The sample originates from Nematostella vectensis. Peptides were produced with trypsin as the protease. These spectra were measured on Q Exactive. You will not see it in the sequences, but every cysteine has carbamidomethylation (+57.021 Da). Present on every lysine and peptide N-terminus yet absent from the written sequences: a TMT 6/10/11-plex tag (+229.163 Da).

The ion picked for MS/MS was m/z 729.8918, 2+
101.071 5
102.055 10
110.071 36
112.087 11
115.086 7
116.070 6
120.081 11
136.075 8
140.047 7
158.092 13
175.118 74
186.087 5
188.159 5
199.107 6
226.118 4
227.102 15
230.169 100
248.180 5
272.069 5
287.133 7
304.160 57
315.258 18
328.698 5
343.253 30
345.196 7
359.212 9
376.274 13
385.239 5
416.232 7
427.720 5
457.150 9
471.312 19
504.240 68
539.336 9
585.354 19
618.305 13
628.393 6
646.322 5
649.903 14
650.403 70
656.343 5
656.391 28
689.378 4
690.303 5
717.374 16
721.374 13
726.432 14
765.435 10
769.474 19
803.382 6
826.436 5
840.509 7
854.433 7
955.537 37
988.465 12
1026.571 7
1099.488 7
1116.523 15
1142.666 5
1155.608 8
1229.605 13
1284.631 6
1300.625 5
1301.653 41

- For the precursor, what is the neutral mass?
  Computed: 1457.769 Da. Method: (m/z − 1.00728) × 2.

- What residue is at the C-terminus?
  Glutamate, E.

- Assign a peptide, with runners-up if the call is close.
  IQNALQEERE
Chance of being right: 99%
Other contenders: none found

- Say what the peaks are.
  101.071 [immonium Q], 102.055 [immonium E], 112.087 [immonium R-NH3], 230.169 [whole tag], 287.133 [y2-NH3], 304.160 [y2], 315.258 [a1], 343.253 [b1], 471.312 [b2], 585.354 [b3], 628.393 [a4], 656.391 [b4], 690.303 [y5], 721.374 [prec-NH3(2+)], 769.474 [b5], 803.382 [y6], 988.465 [y8], 1026.571 [b7], 1099.488 [y9-NH3], 1116.523 [y9], 1155.608 [b8]

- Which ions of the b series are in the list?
  b1, b2, b3, b4, b5, b7 and b8.